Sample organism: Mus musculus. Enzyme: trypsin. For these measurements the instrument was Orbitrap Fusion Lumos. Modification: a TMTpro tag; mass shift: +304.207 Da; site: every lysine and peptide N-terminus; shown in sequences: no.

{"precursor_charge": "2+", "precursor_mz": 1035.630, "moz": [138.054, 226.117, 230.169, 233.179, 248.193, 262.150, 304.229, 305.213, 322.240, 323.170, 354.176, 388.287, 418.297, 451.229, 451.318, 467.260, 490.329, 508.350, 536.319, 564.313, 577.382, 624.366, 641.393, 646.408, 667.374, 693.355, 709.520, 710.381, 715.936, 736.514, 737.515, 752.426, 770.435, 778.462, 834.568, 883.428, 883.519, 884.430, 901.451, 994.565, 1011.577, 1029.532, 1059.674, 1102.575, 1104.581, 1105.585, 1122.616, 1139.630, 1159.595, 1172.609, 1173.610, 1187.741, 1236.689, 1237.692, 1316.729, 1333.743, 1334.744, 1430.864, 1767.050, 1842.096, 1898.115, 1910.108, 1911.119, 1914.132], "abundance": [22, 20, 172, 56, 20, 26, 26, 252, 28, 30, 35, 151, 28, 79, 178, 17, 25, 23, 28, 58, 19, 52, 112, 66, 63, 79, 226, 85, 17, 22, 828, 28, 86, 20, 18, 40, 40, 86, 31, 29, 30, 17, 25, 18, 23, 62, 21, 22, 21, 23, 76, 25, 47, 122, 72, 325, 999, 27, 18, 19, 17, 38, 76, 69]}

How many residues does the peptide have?
Residues: 9.

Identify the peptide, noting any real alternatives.
#1 KPPQQLEW[Trp->Kynurenin]K, very likely, 90%

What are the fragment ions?
m/z 226.12: PQ internal
m/z 305.21: whole tag
m/z 323.17: PPQ internal
m/z 354.18: PQQ internal
m/z 451.23: PPQQ internal
m/z 451.32: y1
m/z 467.26: PQQL internal
m/z 564.31: PPQQL internal
m/z 624.37: y2-17
m/z 641.39: y2
m/z 667.37: y8(2+)
m/z 693.36: PPQQLE internal
m/z 709.52: a1
m/z 737.52: b1
m/z 752.43: y3-18
m/z 770.44: y3
m/z 834.57: b2
m/z 883.52: y4
m/z 1011.58: y5
m/z 1059.67: b4
m/z 1122.62: y6-17
m/z 1139.63: y6
m/z 1187.74: b5
m/z 1236.69: y7
m/z 1333.74: y8

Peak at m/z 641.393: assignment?
You are looking at y2 at m/z 641.393, which corresponds to the last 2 residues (WK), charge 1+.

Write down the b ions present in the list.
b1, b2, b4 and b5.

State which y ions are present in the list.
y1, y2, y3, y4, y5, y6, y7 and y8.